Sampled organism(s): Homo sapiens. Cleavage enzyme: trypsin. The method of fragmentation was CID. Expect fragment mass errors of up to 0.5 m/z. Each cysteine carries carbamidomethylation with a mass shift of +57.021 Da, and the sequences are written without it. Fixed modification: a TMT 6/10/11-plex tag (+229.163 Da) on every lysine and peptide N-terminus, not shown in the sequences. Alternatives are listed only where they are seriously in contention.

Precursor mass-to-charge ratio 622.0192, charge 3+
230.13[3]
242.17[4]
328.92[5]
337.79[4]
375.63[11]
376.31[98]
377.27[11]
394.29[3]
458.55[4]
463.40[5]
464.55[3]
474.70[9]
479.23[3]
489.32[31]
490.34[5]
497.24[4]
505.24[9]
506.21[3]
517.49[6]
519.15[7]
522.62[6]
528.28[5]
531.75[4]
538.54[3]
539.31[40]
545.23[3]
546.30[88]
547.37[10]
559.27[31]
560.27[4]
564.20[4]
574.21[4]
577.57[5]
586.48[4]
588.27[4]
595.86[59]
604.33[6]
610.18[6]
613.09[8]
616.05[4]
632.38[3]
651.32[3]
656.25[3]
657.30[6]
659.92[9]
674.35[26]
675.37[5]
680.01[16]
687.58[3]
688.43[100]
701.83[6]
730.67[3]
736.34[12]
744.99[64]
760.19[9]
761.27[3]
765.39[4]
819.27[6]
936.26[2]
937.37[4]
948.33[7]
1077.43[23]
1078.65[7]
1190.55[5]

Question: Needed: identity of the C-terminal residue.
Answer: K, lysine.

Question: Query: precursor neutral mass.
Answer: 1863.036 Da, the result of (m/z minus 1.00728) times 3.

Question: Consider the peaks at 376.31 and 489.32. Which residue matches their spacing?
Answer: Gap: 113.01 | Match: leucine or isoleucine (L/I) | Residue mass: 113.08

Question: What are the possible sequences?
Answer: DTLPYEELQGLK (confident, 99%)

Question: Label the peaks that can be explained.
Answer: 337.79: y4^2; 376.31: y1; 377.27: y1 13C; 394.29: y5^2; 474.70: b6^2; 489.32: y2; 490.34: y2 13C; 528.28: y3-H2O; 539.31: b7^2; 546.30: y3; 547.37: y3 13C; 559.27: b3; 560.27: b3 13C; 595.86: b8^2; 656.25: b4; 657.30: y4-NH3; 659.92: b9^2; 674.35: y4; 675.37: y4 13C; 688.43: b10^2; 736.34: b11-H2O^2 or b11-NH3^2; 744.99: b11^2; 760.19: y11^2; 948.33: b6; 1077.43: b7; 1190.55: b8

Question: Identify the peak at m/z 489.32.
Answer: The ion at m/z 489.32 is y2, corresponding to the last 2 residues (LK), charge 1+.

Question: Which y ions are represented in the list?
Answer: y1, y2, y3, y4, y5 and y11.

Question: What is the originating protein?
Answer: Serine/threonine-protein kinase Nek9 (NEK9, Q8TD19), residues 841 to 852.

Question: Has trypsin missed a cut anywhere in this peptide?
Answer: Missed cleavages: none.